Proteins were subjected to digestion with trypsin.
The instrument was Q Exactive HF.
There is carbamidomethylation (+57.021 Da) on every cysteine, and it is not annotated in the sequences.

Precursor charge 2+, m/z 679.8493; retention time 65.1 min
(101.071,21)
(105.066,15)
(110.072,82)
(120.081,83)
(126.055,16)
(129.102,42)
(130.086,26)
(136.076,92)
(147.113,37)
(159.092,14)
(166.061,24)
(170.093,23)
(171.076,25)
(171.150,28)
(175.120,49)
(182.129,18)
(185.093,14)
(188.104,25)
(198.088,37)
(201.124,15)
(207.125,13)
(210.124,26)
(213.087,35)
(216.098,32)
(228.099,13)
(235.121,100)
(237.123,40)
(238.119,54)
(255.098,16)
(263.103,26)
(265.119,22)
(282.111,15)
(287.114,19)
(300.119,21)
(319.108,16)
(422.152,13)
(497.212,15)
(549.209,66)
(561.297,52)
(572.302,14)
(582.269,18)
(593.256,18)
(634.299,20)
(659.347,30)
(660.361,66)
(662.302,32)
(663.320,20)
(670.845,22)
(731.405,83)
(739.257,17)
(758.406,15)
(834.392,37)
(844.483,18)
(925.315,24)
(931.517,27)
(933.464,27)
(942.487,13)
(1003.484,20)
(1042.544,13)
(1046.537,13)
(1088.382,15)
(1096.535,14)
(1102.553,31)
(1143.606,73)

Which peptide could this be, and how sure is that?
QSPDSLAVSLGER
Certainty: very high

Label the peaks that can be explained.
ion	m/z
y1 +R	175.120
y5	561.297
y6 +V	660.361
y7 +A	731.405
y8 +L	844.483
y9 +S	931.517
y10 +D	1046.537
y11 +P	1143.606
y11^2+	572.302
b2 +QS	216.098
b2-H2O	198.088
a1	101.071
a2	188.104
parent-H2O^2+	670.845
internal-SPD	300.119

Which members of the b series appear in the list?
b2.